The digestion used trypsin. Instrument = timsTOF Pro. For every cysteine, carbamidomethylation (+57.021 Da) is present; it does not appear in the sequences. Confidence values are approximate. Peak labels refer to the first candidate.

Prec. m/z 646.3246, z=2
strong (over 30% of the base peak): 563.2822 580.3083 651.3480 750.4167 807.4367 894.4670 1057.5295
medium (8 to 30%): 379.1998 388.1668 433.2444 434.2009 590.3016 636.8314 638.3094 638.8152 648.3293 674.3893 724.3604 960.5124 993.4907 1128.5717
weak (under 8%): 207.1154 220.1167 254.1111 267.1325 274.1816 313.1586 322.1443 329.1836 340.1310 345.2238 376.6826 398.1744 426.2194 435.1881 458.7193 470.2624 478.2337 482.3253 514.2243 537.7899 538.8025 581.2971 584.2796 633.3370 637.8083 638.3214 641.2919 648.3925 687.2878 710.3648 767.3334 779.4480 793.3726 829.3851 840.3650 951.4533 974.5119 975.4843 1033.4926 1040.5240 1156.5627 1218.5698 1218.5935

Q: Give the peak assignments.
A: [(433.24, "y4"), (580.31, "y5"), (651.35, "y6"), (750.42, "y7"), (807.44, "y8"), (894.47, "y9"), (1057.53, "y10"), (1128.57, "y11"), (398.17, "b3"), (641.29, "b6"), (329.18, "y3-NH3"), (563.28, "y5-NH3"), (633.34, "y6-H2O"), (1040.52, "y10-NH3"), (207.12, "a2"), (637.81, "p-NH3^2"), (434.20, "internal AFSQ")]

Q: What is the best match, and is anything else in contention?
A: {"YAYSGVAFSQAK": "99%"}